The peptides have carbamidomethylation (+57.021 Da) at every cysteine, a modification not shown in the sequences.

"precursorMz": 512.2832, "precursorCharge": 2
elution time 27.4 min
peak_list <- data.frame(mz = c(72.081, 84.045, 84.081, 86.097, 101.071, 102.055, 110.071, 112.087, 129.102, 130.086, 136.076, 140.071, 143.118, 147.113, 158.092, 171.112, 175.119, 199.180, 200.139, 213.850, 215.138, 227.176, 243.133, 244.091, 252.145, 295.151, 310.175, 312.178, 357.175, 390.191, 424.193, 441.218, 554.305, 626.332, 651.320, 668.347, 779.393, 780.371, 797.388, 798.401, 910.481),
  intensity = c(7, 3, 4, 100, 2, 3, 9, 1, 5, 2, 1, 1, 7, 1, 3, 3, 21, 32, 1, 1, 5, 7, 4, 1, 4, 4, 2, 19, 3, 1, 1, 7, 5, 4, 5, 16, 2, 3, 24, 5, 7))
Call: ILENLEHR (0.99)
Modified residues: none
Chemical formula: C44H74N14O14
Calculated monoisotopic mass: 1022.5509 Da
What each peak is: 84.045: Imm-E-H2O, 86.097: Imm-L/I, 102.055: Imm-E, 110.071: Imm-H, 112.087: Imm-R-NH3, 158.092: y1-NH3, 175.119: y1, 199.180: a2, 215.138: internal LE-CO, 227.176: b2, 243.133: internal LE, 244.091: internal EN, 295.151: y2-NH3, 312.178: y2, 357.175: internal LEN, 390.191: y6-H2O++, 424.193: y3-NH3, 441.218: y3, 554.305: y4, 651.320: y5-NH3, 668.347: y5, 780.371: y6-NH3, 797.388: y6, 910.481: y7

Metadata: The material is from Hyphomicrobium sp. MC8b. Experimental condition: strain: MC8b; material: cells; medium: mineral minimal medium; time: exponential phase; genome: PRJEB40967. Cleavage enzyme: trypsin. Acquisition was done on Q Exactive HF.